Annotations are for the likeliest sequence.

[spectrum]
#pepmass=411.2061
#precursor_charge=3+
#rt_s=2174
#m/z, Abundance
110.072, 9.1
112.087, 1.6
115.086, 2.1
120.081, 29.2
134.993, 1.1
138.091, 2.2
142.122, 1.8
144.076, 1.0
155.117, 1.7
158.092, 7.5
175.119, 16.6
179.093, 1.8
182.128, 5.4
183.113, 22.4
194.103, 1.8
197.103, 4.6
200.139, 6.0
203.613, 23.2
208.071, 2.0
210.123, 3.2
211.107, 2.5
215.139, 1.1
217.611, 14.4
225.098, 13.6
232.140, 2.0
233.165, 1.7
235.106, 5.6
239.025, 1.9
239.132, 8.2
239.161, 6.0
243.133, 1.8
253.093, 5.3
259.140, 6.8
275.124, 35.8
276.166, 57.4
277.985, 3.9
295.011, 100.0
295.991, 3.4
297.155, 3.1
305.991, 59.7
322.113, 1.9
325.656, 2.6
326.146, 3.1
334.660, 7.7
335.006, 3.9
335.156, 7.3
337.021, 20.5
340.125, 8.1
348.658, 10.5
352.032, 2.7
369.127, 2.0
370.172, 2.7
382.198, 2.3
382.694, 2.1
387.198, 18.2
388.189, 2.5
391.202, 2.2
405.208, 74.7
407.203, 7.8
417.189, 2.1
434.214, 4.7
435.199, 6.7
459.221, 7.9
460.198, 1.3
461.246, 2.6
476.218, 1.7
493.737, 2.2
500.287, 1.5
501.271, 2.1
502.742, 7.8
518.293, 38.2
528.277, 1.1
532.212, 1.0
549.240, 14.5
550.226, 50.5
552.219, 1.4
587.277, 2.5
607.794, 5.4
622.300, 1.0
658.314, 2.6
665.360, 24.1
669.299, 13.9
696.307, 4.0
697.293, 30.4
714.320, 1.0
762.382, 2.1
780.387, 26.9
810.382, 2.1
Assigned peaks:
- 175.119: y1 +R
- 276.166: y2 +T
- 405.208: y3 +E
- 518.293: y4 +L
- 665.360: y5 +F
- 780.387: y6 +D
- 459.221: y7++ +H
- 502.742: y8++ +S
- 714.320: b6
- 158.092: y1-NH3
- 259.140: y2-NH3
- 387.198: y3-H2O
- 194.103: y3-H2O++
- 501.271: y4-NH3
- 762.382: y6-H2O
- 493.737: y8-H2O++
- 210.123: b2-H2O
- 211.107: b2-NH3
- 297.155: b3-H2O
- 434.214: b4-H2O
- 435.199: b4-NH3
- 217.611: b4-H2O++
- 549.240: b5-H2O
- 550.226: b5-NH3
- 275.124: b5-H2O++
- 696.307: b6-H2O
- 697.293: b6-NH3
- 348.658: b6-H2O++
- 810.382: b7-NH3
- 200.139: a2
- 197.103: internal-SH-CO
- 215.139: internal-LE-CO
- 225.098: internal-SH
- 243.133: internal-LE
- 253.093: internal-HD
- 322.113: internal-SHD-H2O
- 340.125: internal-SHD
- 110.072: imm(H)
- 112.087: imm(R-NH3)
- 120.081: imm(F)
Assignment: QVSHDFLETR
Assignment confidence: confident
Not ruled out: none found
Calculated mass: 1230.5993 Da | Explained intensity: 61% | Bond coverage: 8 of 9 | Source protein: F-box only protein 34 (FBXO34, Q9NWN3) | Neutral mass: 1230.596 Da

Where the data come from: Origin (species): Homo sapiens. enzyme=trypsin. Fragmentation by HCD.